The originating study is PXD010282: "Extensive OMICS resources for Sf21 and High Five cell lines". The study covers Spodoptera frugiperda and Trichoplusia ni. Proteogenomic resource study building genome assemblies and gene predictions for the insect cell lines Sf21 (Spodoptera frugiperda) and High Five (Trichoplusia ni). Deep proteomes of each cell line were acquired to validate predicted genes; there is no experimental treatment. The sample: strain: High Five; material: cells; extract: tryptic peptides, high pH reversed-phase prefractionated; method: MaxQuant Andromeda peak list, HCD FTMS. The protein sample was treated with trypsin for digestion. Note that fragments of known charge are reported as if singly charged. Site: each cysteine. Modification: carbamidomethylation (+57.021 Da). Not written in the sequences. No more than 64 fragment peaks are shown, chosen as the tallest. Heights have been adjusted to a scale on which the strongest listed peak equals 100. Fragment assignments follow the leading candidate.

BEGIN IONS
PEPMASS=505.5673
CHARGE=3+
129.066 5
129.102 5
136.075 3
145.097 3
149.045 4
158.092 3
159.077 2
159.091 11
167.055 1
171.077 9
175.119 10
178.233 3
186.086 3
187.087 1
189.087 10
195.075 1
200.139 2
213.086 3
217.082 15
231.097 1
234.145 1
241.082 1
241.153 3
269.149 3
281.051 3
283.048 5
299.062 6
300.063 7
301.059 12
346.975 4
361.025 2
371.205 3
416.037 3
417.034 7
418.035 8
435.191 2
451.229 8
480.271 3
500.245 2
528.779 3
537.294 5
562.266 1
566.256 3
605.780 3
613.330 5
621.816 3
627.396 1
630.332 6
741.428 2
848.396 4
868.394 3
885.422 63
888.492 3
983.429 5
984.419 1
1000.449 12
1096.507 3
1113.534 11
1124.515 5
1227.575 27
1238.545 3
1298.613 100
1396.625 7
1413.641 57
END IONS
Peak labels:
immonium Y 136.075
y1-NH3 158.092
y1 175.119
int(AN) 186.086
a2 189.087
b2 217.082
y3 451.229
y4 566.256
y9-NH3++ 605.780
y6-NH3 868.394
y6 885.422
y7-NH3 983.429
y7 1000.449
y8-NH3 1096.507
y8 1113.534
y9 1227.575
y10 1298.613
y11-NH3 1396.625
y11 1413.641
Candidate peptides: {"TDANIDYRDFER": "99%"}
Chemical formula: C64H95N19O24 | Theoretical neutral mass: 1513.6797 Da | Mass error: +0.2 ppm | Bond coverage: 9 of 11 | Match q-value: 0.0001 | From protein: RNA polymerase-associated protein CTR9 homolog (LOC113505846, A0A7E5WW16) | Location: 66-77 | Protein's organism: Trichoplusia ni